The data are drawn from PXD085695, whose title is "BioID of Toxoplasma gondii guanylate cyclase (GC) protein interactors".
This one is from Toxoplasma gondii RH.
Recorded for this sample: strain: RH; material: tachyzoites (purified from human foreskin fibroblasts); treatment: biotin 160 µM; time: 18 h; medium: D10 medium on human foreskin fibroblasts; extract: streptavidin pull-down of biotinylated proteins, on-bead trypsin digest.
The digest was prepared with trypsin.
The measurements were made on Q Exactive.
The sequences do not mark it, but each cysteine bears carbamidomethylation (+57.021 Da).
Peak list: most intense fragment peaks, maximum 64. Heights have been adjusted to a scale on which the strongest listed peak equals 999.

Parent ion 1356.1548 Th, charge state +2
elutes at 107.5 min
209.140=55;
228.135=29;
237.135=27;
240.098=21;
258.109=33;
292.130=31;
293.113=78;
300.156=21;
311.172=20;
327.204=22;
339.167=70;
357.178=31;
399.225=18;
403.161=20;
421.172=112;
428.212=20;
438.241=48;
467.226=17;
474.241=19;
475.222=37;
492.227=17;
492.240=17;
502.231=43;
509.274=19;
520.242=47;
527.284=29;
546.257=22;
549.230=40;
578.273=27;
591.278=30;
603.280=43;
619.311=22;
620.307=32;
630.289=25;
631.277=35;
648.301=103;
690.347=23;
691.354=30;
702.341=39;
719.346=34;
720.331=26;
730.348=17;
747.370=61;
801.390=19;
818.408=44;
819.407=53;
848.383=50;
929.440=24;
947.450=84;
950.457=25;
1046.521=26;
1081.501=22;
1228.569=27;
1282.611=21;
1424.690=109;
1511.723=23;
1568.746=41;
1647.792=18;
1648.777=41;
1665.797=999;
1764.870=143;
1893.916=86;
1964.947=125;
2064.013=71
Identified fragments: 578.27 (y5), 691.35 (y6 +L), 950.46 (y8 +MQ), 1081.50 (y9 +M), 1228.57 (y10 +F), 1424.69 (y12 +PV), 1511.72 (y13 +S), 1568.75 (y14 +G), 1665.80 (y15 +P), 1764.87 (y16 +V), 1893.92 (y17 +E), 1964.95 (y18 +A), 2064.01 (y19 +V), 292.13 (b3 +GAY), 421.17 (b4 +E), 549.23 (b5 +Q), 648.30 (b6 +V), 747.37 (b7 +V), 818.41 (b8 +A), 947.45 (b9 +E), 1046.52 (b10 +V), 1647.79 (y15-H2O), 1648.78 (y15-NH3), 403.16 (b4-H2O), 630.29 (b6-H2O), 631.28 (b6-NH3), 730.35 (b7-NH3), 929.44 (b9-H2O), 620.31 (a6), 228.14 (internal QV), 240.10 (internal EQ-H2O), 258.11 (internal EQ), 293.11 (internal YE), 300.16 (internal VAE), 327.20 (internal QVV), 339.17 (internal PGSP), 357.18 (internal EQV), 399.23 (internal VVAE), 520.24 (internal YEQV)
Candidates: {"GAYEQVVAEVPGSPVFMMQLCTAAR": "very strong"}
Chemical formula: C118H187N31O36S3
Calculated monoisotopic mass: 2710.2917 Da
Error: +1.2 ppm
Intensity explained: 79%
Bonds covered: 16 of 24
Precursor neutral mass: 2710.295 Da